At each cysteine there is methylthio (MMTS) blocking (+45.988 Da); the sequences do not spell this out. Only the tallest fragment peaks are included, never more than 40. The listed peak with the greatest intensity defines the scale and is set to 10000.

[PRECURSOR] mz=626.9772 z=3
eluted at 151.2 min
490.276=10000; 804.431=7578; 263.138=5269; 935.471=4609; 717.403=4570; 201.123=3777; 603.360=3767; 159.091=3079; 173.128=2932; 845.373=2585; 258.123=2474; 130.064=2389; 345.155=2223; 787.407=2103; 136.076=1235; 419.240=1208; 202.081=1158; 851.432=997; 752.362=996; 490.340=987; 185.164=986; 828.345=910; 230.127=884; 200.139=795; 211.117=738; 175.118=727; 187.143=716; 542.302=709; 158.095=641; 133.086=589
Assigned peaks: 263.138 y2; 419.240 y3; 490.276 y4; 603.360 y5; 717.403 y6; 804.431 y7; 935.471 y8; 258.123 b2; 345.155 b3; 845.373 b8; 787.407 y7-NH3; 828.345 b8-NH3; 230.127 a2; 173.128 int(SL-CO); 201.123 int(SL); 202.081 int(NS); 159.091 imm W
Top candidate: WASLANSDVMSNIARPF (confident, 99%)
Modified residues: none | Elemental formula: C83H127N23O25S | Calculated mass: 1877.9094 Da | Share of listed intensity explained: 83% | Cleavages seen: 10 of 16 | Protein: Elongation factor 1-gamma 2 (TEF4, P36008) | Location: 96-112 | Measured neutral mass: 1877.910 Da | Order taken from the database: W1-A2, L4-D8, P16-F17

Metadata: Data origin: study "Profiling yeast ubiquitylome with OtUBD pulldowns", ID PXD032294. The material is from Saccharomyces cerevisiae. Sample details: material: whole cell lysate, affinity pulldown eluate; medium: YPD; time: mid-exponential phase. The digestion used trypsin. Acquisition was done on Q Exactive.